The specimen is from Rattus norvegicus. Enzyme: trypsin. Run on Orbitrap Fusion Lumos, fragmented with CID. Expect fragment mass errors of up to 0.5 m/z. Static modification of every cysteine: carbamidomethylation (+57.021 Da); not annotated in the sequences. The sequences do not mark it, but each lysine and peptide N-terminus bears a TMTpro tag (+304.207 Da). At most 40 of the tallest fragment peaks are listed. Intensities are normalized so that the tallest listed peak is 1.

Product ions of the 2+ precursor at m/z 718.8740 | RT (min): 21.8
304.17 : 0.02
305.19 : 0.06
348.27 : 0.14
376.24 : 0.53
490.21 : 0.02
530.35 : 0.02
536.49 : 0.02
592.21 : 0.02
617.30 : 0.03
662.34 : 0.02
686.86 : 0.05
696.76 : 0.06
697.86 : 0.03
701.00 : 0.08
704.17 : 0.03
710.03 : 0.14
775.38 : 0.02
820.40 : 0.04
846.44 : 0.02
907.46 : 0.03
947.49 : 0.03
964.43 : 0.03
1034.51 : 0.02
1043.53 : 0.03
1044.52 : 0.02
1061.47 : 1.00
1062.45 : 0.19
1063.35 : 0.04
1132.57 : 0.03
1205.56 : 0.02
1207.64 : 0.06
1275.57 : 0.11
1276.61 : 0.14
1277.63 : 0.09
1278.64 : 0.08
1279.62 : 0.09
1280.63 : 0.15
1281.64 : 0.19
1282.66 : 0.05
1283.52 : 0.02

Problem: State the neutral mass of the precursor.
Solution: Neutral mass: 1435.733 Da; formula: (m/z − 1.00728) × 2.

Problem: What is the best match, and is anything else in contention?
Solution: APGSGTATSGGGGR (prob. 0.99)

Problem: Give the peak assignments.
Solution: y13 (1061.47), b1 (376.24), y13+i (1062.45), p-H2O(2+) (710.03), a1 (348.27), y10 (820.40), y13-H2O (1043.53), b8 (947.49), b4 (617.30), y11 (907.46), y12 (964.43), b12 (1205.56), b7 (846.44), y8 (662.34), y6 (490.21), b6 (775.38), b3 (530.35), b9 (1034.51)

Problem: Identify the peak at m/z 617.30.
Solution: At m/z 617.30 the ion is b4, which denotes the first 4 residues (APGS), charge 1+.